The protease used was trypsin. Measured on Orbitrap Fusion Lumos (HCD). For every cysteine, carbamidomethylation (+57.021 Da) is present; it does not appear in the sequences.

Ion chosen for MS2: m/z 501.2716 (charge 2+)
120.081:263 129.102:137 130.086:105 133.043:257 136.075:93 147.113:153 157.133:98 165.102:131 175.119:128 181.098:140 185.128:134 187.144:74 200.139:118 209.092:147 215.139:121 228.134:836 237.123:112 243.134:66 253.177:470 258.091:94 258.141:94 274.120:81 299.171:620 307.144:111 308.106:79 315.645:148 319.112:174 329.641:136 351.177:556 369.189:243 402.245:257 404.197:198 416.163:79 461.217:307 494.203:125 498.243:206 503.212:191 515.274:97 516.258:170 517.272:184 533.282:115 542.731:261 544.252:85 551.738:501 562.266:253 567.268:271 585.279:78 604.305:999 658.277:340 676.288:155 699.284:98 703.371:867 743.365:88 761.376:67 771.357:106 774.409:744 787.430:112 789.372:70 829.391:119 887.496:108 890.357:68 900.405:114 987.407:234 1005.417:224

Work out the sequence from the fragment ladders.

Precursor (2+) at m/z 501.2716: neutral mass 1000.529 Da.

y ladder as read from the C-terminus, with water plus a proton (19.018) as the base:
y1 175.119: +156.101 = R
y3 402.245: +227.126 = perhaps A + R, or L/I + N, or Q + V (order unknown)
y4 517.272: +115.027 = D
y5 604.305: +87.033 = S
y6 703.371: +99.066 = V
y7 774.409: +71.038 = A
y8 887.496: +113.087 = L/I
Subtract the last y ion from the whole peptide (MH+): 114.04 = a gap consistent with N, or G + G

b series read N-terminus first; origin at a proton (1.007):
b2 228.134: +227.127 = perhaps A + R, or L/I + N, or Q + V (order unknown)
b3 299.171: +71.037 = A

Combined: [114.04]LAVSD[227.126]R. These steps give only the mass of each gap. Leu and Ile weigh the same, so both are written L.

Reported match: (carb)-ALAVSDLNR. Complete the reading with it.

Gap 114.04 -> (carb)-A (114.043)
Gap 227.126 -> LN (227.127)
The peptide's calculated mass is 1000.530 Da.

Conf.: 0.85
Identified fragments: y(1) at 175.119, a(2) at 200.139, b(2) at 228.134, b(3) at 299.171, y(3) at 402.245, y(4) at 517.272, y(5) at 604.305, y(6) at 703.371, y(7) at 774.409, y(8) at 887.496